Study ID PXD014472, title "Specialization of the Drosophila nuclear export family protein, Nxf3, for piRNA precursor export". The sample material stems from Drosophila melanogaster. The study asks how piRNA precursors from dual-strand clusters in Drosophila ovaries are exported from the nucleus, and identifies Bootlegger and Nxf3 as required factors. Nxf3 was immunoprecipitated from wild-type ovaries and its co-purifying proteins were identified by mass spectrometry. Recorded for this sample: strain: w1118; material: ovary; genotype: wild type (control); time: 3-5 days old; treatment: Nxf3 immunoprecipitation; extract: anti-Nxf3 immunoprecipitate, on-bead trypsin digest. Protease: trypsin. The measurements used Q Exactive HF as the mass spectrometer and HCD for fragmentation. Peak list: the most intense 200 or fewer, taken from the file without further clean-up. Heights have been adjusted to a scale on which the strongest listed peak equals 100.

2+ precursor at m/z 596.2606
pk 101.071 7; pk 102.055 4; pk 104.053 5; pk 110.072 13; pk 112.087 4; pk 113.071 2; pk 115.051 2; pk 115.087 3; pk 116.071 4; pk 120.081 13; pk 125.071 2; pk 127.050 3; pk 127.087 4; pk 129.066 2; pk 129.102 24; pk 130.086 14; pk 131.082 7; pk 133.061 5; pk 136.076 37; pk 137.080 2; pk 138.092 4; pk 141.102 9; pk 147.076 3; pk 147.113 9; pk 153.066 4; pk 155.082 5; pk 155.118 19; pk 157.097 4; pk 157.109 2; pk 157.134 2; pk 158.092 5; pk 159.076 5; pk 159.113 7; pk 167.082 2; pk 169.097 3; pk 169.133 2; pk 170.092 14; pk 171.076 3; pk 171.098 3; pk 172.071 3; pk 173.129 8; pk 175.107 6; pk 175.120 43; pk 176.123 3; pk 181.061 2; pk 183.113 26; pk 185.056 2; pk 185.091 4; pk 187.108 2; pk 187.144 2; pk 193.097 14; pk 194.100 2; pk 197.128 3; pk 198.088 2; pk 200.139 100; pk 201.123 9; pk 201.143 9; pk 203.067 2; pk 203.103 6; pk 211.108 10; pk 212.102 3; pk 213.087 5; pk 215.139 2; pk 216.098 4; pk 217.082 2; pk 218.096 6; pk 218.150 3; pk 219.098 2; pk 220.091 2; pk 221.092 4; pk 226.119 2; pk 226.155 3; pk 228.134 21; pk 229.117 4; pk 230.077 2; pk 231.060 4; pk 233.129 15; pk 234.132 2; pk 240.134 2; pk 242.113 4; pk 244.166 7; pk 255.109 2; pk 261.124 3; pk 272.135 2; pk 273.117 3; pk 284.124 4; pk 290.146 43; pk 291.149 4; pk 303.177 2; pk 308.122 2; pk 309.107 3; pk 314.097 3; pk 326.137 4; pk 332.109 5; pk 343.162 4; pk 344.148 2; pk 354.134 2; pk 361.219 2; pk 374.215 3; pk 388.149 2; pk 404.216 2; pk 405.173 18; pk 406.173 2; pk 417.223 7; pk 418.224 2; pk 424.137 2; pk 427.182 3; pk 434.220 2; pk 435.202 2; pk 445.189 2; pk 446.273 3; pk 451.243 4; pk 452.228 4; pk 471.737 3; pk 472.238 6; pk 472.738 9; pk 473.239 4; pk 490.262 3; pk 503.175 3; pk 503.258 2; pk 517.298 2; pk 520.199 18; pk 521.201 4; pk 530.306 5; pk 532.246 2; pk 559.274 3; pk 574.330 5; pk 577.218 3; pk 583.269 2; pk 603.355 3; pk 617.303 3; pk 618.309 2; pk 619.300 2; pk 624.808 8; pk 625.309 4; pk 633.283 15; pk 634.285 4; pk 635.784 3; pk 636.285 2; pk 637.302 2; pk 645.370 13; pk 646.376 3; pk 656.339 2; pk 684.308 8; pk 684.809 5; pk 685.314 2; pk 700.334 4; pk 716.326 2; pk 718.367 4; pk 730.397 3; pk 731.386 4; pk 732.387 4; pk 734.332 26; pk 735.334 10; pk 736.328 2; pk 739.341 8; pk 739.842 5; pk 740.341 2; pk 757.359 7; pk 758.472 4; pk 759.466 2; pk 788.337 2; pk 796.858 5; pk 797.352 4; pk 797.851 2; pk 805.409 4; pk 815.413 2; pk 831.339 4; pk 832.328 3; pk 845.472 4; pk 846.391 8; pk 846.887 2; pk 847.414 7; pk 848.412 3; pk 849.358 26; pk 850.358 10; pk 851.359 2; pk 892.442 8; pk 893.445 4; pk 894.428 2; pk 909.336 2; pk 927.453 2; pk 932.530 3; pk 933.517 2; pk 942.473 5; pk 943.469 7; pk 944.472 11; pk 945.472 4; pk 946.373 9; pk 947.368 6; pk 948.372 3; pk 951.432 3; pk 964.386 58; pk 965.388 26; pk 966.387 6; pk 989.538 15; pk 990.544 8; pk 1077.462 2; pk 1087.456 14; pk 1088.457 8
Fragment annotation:
* 112.087 = imm. R-NH3
* 157.109 = y1-H2O
* 158.092 = y1-NH3
* 175.120 = y1
* 176.123 = y1 M+1
* 187.144 = int TI-CO
* 197.128 = int TI-H2O
* 200.139 = a2
* 201.123 = int LD-CO
* 201.143 = a2 M+1
* 203.067 = int DD-CO
* 211.108 = b2-NH3
* 215.139 = int TI
* 217.082 = int DT
* 228.134 = b2
* 229.117 = int LD
* 231.060 = int DD
* 272.135 = y2-H2O
* 273.117 = y2-NH3
* 290.146 = y2
* 291.149 = y2 M+1
* 314.097 = int DDT-H2O
* 326.137 = b3-NH3
* 332.109 = int DDT
* 343.162 = b3
* 344.148 = int LDD
* 388.149 = y3-NH3
* 405.173 = y3
* 406.173 = y3 M+1
* 503.175 = y4-NH3
* 520.199 = y4
* 521.201 = y4 M+1
* 633.283 = y5
* 634.285 = y5 M+1
* 716.326 = y6-H2O
* 734.332 = y6
* 735.334 = y6 M+1
* 832.328 = y7-NH3
* 849.358 = y7
* 850.358 = y7 M+1
* 851.359 = y7 M+2
* 946.373 = y8-H2O
* 947.368 = y8-H2O M+1
* 948.372 = y8-H2O M+2
* 964.386 = y8
* 965.388 = y8 M+1
* 966.387 = y8 M+2
* 1077.462 = y9
Peptide matches:
- NLDDTIDDDR [secure]
Calculated monoisotopic mass: 1190.5051 Da | Error: +1.3 ppm | Matched intensity: 42% | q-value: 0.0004 | Protein: Polyadenylate-binding protein (pAbp, P21187) | Position in protein: 293-302